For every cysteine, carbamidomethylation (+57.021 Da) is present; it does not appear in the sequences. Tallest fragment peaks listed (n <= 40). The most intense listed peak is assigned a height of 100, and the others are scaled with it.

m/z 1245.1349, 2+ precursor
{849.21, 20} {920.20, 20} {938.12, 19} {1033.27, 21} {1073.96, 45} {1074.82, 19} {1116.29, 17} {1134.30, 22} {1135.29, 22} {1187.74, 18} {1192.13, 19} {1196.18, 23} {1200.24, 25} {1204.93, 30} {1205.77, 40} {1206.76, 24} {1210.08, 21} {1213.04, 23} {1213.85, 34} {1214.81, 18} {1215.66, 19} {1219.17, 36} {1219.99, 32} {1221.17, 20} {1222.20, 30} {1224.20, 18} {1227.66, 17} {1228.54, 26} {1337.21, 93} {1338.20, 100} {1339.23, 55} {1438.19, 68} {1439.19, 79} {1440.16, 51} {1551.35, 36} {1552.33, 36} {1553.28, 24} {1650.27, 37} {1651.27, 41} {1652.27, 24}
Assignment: IASAPSNVVVLTPDNFQEVVM[Oxidation]DK
Conf.: 60%
Measured neutral mass: 2488.255 Da
Assignments:
m/z 1337.21: y11
m/z 1438.19: y12
m/z 1551.35: y13
m/z 1073.96: y19++
m/z 938.12: b10
m/z 1222.20: y10-H2O
m/z 920.20: b10-H2O
m/z 1033.27: b11-H2O
m/z 1134.30: b12-H2O
m/z 1135.29: b12-NH3
m/z 1552.33: y13 iso1

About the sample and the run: The sample was digested using trypsin. Note that fragmentation was by CID. Low-resolution MS/MS; allow 0.5 m/z on fragment masses.